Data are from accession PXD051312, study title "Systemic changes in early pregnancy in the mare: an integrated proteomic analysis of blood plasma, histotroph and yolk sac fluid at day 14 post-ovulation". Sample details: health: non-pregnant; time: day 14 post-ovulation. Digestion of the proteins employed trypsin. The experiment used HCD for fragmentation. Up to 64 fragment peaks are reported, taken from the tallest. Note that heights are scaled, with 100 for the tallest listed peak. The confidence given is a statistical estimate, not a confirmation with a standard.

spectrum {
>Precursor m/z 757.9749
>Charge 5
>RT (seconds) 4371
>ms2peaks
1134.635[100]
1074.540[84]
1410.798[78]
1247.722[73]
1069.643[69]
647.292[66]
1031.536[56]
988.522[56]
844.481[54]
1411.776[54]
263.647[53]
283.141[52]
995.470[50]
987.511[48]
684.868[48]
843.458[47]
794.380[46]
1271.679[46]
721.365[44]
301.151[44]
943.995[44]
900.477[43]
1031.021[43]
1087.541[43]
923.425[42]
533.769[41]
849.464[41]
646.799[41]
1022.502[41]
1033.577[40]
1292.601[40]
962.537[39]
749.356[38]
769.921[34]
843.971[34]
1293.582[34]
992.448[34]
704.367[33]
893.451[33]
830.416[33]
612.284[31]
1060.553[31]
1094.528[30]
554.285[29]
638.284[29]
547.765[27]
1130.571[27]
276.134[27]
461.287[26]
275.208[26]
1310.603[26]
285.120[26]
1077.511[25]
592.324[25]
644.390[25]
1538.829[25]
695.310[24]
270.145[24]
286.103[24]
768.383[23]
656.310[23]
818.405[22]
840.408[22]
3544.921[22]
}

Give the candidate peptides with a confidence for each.
NSVNELSHNVESISQSSSSNFQYITALKEMWKK (high, 98%)

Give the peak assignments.
275.208: y2
276.134: int. FQ
283.141: b3-H2O
301.151: b3
461.287: y3
547.765: b10^2
592.324: y4
612.284: b11^2
646.799: b12-H2O^2
647.292: b12-NH3^2
721.365: y5
769.921: y12^2
843.458: y13^2
849.464: y6
900.477: y14^2
943.995: y15^2
962.537: y7
987.511: y16^2
995.470: b9
1022.502: b28^3
1031.021: y17^2
1033.577: y8
1074.540: y18^2
1077.511: b10-NH3
1094.528: b10
1134.635: y9
1247.722: y10
1292.601: b12-H2O
1293.582: b12-NH3
1310.603: b12
1410.798: y11
1538.829: y12

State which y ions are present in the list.
y2, y3, y4, y5, y6, y7, y8, y9, y10, y11, y12, y13, y14, y15, y16, y17 and y18.

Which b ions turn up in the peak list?
b3, b9, b10, b11, b12 and b28.

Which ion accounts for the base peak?
The annotation at m/z 1134.635 is y9, which stands for the last 9 residues (TALKEMWKK), charge 1+.